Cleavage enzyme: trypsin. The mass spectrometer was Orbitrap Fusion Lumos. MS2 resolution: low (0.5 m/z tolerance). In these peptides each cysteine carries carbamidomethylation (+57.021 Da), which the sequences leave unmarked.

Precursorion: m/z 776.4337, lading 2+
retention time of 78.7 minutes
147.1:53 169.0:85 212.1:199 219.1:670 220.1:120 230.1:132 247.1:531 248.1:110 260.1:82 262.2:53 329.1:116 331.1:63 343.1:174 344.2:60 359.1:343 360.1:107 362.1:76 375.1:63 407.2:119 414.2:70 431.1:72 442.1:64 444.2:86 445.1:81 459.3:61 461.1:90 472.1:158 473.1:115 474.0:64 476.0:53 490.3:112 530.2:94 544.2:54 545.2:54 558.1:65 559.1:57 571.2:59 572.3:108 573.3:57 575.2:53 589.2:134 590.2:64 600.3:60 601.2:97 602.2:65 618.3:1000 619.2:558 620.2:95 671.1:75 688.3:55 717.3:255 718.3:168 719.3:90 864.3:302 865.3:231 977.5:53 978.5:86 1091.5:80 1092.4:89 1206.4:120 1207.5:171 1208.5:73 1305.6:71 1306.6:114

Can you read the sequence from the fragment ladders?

The precursor m/z of 776.4337 at charge 2+ translates to a neutral mass of 1550.853 Da.

Here is the y series, read from the C-terminus and starting from water plus a proton (19.018):
y1 147.1: +128.1 = K/Q
y2 260.1: +113.0 = L/I
y3 407.2: +147.1 = F
y5 618.3: +211.1 = maybe N + P; order not shown
y6 717.3: +99.0 = V
y7 864.3: +147.0 = F
y8 977.5: +113.2 = L/I
y9 1091.5: +114.0 = N
y10 1206.4: +114.9 = D
y11 1305.6: +99.2 = V
Taking the last y ion from MH+ leaves 246.3 = maybe D + M, or F + V, or M(+15.99) + V; order not shown

b ions read from the N-terminal end; the starting point is a proton (1.007):
b2 247.1: +246.1 = maybe D + M, or F + V, or M(+15.99) + V; order not shown
b4 461.1: +214.0 = maybe D + V, or L/I + T; order not shown
b5 575.2: +114.1 = N
b6 688.3: +113.1 = L/I

The steps fix [246.1 Da]VDNLFV[211.1 Da]FL(K/Q), where a mass stands for residues that they leave open. Leu and Ile weigh the same, so both are written L.

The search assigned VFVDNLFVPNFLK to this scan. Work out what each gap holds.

246.1 Da is VF, whose residues add up to 246.137.
211.1 Da is PN, whose residues add up to 211.096.
Calculated mass 1550.850 Da; observed 1550.853 Da.

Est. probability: 0.99
Fragment assignments: 147.1 (y1) | 260.1 (y2) | 407.2 (y3) | 618.3 (y5) | 717.3 (y6) | 359.1 (y6²⁺) | 864.3 (y7) | 977.5 (y8) | 1091.5 (y9) | 1206.4 (y10) | 1305.6 (y11) | 247.1 (b2) | 461.1 (b4) | 575.2 (b5) | 688.3 (b6) | 600.3 (y5-H2O) | 601.2 (y5-NH3) | 329.1 (b3-NH3) | 558.1 (b5-NH3) | 219.1 (a2)